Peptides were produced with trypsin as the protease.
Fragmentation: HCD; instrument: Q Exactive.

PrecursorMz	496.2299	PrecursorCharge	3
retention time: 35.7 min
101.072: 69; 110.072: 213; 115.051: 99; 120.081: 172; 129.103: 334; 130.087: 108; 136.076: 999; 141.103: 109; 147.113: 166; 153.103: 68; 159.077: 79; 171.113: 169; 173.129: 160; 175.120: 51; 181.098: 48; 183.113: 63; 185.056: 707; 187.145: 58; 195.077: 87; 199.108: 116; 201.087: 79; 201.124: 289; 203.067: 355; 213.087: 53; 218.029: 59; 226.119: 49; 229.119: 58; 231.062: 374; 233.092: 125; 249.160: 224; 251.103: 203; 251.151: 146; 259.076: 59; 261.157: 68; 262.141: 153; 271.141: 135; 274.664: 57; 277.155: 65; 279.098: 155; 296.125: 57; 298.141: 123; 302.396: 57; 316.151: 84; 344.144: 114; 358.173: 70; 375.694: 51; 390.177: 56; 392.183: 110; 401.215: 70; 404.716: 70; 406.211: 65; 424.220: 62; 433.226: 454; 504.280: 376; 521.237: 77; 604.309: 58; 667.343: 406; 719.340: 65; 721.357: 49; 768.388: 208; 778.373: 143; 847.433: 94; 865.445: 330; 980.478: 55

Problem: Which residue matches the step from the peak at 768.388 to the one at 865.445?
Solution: The residue matching the gap of 97.057 is proline (P), residue mass 97.053.

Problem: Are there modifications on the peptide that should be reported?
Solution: Yes, it carries a diglycine remnant of ubiquitin on K9.

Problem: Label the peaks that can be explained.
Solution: 136.076 [imm(Y)] | 433.226 [y6++] | 667.343 [y4] | 504.280 [y3] | 231.062 [b2] | 203.067 [a2] | 129.103 [y1-H2O] | 865.445 [y6] | 201.124 [internal DI-CO] | 249.160 [internal IY-CO] | 768.388 [y5] | 251.103 [internal YD-CO] | 171.113 [internal PT-CO] | 147.113 [y1] | 279.098 [internal YD] | 262.141 [y2] | 199.108 [internal PT] | 344.144 [b3] | 392.183 [internal DIY] | 130.087 [y1-NH3] | 847.433 [y6-H2O] | 316.151 [a3] | 521.237 [internal YK[GG]D] | 358.173 [internal K[GG]D] | 277.155 [internal IY] | 406.211 [internal YK[GG]] | 719.340 [internal PTYK[GG]D] | 424.220 [y6-H2O++] | 604.309 [internal PTYK[GG]] | 229.119 [internal DI] | 980.478 [y7] | 213.087 [internal DP] | 375.694 [y5-H2O++] | 181.098 [internal PT-H2O]

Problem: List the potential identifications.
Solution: DDIYDPTYK[GG]DK 0.99

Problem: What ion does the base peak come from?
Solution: m/z 136.076: imm(Y), the immonium ion of tyrosine.

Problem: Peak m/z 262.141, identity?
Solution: mz=262.141; ion=y2; description=the last 2 residues (DK), charge 1+

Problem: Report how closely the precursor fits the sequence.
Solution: The m/z calculates to 496.2281, so the error is +3.7 ppm.